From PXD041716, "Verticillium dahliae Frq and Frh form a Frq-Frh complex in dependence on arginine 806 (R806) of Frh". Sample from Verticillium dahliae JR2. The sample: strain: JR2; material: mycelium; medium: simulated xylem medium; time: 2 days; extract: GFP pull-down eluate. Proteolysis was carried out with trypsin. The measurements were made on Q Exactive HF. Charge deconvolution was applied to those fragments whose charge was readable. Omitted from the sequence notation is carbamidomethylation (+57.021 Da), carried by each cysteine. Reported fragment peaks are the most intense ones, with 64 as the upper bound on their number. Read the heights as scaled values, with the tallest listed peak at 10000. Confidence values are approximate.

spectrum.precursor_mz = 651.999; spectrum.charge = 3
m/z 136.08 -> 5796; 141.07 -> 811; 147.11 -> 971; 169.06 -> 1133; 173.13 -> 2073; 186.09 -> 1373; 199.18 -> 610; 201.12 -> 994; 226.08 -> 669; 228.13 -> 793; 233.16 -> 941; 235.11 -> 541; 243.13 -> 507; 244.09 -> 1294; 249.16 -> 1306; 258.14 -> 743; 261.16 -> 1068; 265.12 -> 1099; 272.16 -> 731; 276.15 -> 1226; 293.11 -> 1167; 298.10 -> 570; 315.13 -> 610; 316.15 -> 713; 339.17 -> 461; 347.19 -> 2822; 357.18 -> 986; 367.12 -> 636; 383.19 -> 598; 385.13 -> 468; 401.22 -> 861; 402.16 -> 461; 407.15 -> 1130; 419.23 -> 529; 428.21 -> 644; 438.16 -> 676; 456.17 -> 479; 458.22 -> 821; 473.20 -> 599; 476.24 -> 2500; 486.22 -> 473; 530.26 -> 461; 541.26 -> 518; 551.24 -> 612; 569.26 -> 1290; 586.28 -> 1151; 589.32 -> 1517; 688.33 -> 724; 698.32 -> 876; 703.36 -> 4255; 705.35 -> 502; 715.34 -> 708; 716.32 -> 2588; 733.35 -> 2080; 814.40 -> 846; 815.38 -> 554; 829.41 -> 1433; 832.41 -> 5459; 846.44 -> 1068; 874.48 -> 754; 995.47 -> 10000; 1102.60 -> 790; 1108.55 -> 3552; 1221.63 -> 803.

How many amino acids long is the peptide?
Residues: 17.

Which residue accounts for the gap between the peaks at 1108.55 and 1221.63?
The distance between the peaks is 113.08, which fits the residue mass of leucine or isoleucine (L/I), 113.08.

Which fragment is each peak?
* 136.08 = Imm-Y
* 147.11 = y1+
* 169.06 = b2-NH3+
* 186.09 = b2+
* 226.08 = int NE-H2O
* 228.13 = int NL
* 233.16 = int LF-CO
* 243.13 = int LE
* 244.09 = int NE
* 258.14 = y2-H2O+
* 261.16 = int LF
* 265.12 = int YE-CO
* 272.16 = int SAL
* 276.15 = y2+
* 293.11 = int YE
* 298.10 = b3-NH3+
* 315.13 = b3+
* 339.17 = int ENL-H2O
* 347.19 = y3+
* 357.18 = int ENL
* 385.13 = b4-NH3+
* 402.16 = b4+
* 407.15 = int YEN
* 419.23 = int SALF
* 428.21 = int NLEA
* 456.17 = b5-NH3+
* 458.22 = y4-H2O+
* 473.20 = b5+
* 476.24 = y4+
* 569.26 = b6-NH3+
* 586.28 = b6+
* 589.32 = y5+
* 703.36 = y6+
* 705.35 = a7+
* 715.34 = b7-H2O+
* 716.32 = b7-NH3+
* 733.35 = b7+
* 814.40 = y7-H2O+
* 815.38 = y7-NH3+
* 829.41 = b8-NH3+
* 832.41 = y7+
* 846.44 = b8+
* 995.47 = y8+
* 1108.55 = y9+
* 1221.63 = y10+

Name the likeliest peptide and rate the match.
ANESALFLLYENLEAEK (0.99)

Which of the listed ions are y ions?
y1, y2, y3, y4, y5, y6, y7, y8, y9 and y10.

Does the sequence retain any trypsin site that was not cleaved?
No, none.

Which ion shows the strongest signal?
m/z 995.47, ion y8+, the last 8 residues (YENLEAEK), charge 1+.